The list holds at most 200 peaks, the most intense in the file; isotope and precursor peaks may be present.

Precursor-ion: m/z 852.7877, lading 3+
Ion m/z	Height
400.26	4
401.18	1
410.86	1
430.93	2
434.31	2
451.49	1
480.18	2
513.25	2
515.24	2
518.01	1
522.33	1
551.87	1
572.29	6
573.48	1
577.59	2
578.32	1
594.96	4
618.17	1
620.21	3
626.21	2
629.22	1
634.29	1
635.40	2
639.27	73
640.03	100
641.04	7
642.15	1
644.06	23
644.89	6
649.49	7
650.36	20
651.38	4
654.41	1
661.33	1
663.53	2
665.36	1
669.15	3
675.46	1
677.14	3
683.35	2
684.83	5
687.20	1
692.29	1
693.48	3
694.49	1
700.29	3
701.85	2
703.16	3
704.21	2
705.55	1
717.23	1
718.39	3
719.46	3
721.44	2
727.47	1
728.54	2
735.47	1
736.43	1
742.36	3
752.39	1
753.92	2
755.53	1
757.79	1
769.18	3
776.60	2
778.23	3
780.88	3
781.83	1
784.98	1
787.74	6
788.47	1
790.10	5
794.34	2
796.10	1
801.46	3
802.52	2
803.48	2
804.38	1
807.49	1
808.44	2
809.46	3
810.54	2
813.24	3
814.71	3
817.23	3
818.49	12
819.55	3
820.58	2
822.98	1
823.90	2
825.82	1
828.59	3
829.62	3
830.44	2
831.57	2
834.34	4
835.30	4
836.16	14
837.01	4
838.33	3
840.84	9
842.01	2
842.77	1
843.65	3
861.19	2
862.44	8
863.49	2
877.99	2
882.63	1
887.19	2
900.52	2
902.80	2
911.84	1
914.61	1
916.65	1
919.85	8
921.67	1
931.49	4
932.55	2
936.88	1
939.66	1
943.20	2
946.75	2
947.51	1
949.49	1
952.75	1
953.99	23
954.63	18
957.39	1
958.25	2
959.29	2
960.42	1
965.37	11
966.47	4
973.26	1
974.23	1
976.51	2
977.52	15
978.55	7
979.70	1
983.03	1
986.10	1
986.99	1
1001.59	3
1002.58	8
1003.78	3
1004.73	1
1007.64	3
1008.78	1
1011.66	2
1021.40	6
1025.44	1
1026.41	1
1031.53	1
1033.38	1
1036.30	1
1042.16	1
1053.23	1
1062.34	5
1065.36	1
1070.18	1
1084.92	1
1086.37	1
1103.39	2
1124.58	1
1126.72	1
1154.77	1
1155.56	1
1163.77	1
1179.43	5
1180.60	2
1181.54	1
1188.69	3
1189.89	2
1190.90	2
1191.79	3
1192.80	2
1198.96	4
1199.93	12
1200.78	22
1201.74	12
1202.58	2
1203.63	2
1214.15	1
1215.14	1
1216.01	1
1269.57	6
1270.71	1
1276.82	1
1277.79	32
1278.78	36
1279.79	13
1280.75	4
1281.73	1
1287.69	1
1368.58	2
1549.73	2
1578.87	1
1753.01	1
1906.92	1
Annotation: y4 at 818.49, y5 at 931.49, y6 at 1002.58, y8 at 1188.69, y8 2+ at 594.96, y14 2+ at 953.99, y16 2+ at 1062.34, b1 at 434.31, b3 at 650.36, b5 at 862.44, b8 at 1269.57, b9 2+ at 684.83, b16 2+ at 1191.79, y4-NH3 at 801.46, b3 isotope at 651.38, y4 isotope at 819.55, b5 isotope at 863.49, y5 isotope at 932.55, y8 isotope at 1189.89, b8 isotope at 1270.71
Interpretation: [+304.2071]-ETDPDYEDVSVALPNK[+304.2071]R (probable, 90%)
Matched intensity: 14%
Bond coverage: 9 of 16
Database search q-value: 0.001
Protein match: YEATS domain-containing protein 2 (YEATS2, Q9ULM3)
Observed mass: 2555.341 Da

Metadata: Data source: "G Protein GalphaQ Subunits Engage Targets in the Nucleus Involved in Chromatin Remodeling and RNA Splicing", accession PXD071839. Species sampled: Homo sapiens. Sample conditions: strain: HEK293A; material: cells; extract: streptavidin pulldown of biotinylated proteins; multiplexed conditions: Galphaq(Q209L)-TurboID, Galphaq(wild type)-TurboID, TurboID-CaaX control. Protein digestion was performed with trypsin. Acquired on Orbitrap Fusion with CID. Fragment tolerance: 0.5 m/z.